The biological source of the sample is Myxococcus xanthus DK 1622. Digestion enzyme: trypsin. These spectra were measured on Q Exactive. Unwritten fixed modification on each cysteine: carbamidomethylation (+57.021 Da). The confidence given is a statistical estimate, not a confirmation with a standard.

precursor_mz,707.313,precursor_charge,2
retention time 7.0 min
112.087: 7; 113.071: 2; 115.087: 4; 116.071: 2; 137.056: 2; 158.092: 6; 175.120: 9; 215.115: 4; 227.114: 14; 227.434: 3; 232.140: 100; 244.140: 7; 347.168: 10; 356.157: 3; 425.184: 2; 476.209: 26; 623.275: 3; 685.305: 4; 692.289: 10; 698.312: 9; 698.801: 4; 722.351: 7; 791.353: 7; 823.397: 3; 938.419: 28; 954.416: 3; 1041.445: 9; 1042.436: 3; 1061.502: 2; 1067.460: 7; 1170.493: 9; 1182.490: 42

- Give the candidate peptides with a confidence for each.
    SRESYVTDEDGR 99%

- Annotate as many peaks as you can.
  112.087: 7 [immonium R-NH3]; 113.071: 2 [n/a]; 115.087: 4 [n/a]; 116.071: 2 [n/a]; 137.056: 2 [n/a]; 158.092: 6 [y1-NH3+]; 175.120: 9 [y1+]; 215.115: 4 [y2-NH3+]; 227.114: 14 [b2-NH3+]; 227.434: 3 [n/a]; 232.140: 100 [y2+]; 244.140: 7 [b2+]; 347.168: 10 [y3+]; 356.157: 3 [b3-NH3+]; 425.184: 2 [n/a]; 476.209: 26 [y4+]; 623.275: 3 [b5+]; 685.305: 4 [n/a]; 692.289: 10 [y6+]; 698.312: 9 [prec-H2O++]; 698.801: 4 [prec-NH3++]; 722.351: 7 [b6+]; 791.353: 7 [y7+]; 823.397: 3 [b7+]; 938.419: 28 [b8+]; 954.416: 3 [y8+]; 1041.445: 9 [y9+]; 1042.436: 3 [n/a]; 1061.502: 2 [n/a]; 1067.460: 7 [b9+]; 1170.493: 9 [y10+]; 1182.490: 42 [b10+]